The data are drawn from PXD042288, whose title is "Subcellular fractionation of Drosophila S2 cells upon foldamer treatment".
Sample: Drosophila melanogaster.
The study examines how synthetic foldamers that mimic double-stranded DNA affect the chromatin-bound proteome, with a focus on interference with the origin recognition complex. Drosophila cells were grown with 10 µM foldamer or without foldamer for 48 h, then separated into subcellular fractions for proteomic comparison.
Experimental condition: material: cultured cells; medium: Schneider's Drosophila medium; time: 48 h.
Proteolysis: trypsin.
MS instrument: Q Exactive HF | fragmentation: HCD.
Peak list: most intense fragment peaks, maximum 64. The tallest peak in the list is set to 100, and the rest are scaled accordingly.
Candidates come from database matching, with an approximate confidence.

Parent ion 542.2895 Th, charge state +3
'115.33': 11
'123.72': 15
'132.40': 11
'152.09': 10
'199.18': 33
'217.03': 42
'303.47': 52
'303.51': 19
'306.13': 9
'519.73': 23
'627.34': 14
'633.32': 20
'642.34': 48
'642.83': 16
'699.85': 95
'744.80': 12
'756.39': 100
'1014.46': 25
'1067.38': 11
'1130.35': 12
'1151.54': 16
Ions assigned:
642.34,y10²⁺
699.85,y11²⁺
627.34,b5
756.39,b6
633.32,y10-H2O²⁺
199.18,a2
Best hit: ILDEREIEEHLTK
Est. probability: 0.90
Precursor error: -0.1 ppm; Bond coverage: 4 of 12; Precursor neutral mass: 1623.847 Da; Order not fixed by the main ion series: E4-R5, I7-K13